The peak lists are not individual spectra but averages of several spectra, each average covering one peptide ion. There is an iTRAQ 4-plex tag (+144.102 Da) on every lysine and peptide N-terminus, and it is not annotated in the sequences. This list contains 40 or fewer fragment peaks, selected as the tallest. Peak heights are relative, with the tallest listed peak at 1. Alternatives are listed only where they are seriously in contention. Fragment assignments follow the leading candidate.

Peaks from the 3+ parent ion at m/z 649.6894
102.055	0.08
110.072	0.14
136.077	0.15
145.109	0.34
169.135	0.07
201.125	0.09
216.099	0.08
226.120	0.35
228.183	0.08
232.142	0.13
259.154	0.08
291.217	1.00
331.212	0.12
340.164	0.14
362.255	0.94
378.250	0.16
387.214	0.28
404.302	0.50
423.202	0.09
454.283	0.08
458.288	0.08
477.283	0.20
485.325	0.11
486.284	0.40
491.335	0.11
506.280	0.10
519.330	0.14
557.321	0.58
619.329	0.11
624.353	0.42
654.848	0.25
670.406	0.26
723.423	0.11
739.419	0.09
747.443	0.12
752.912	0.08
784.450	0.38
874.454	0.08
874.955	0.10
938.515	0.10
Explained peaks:
y1+: 291.217
y2+: 362.255
y3+: 477.283
y4+: 624.353
y5+: 723.423
y7+: 938.515
b1+: 259.154
b2+: 387.214
b3+: 486.284
b4+: 557.321
b5+: 670.406
b6+: 784.450
a3+: 458.288
int(TV): 201.125
int(NT): 216.099
int(PQ): 226.120
int(NPQ): 340.164
tag ion: 145.109
Plausible peptides:
- NQVALNPQNTVFDAK	99%
Formula: C80[13C]6H139N23[15N]2O26
Share of listed intensity explained: 67%
Bond coverage: 12 of 14

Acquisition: The origin of the sample is Plasmodium falciparum. The method of fragmentation was HCD.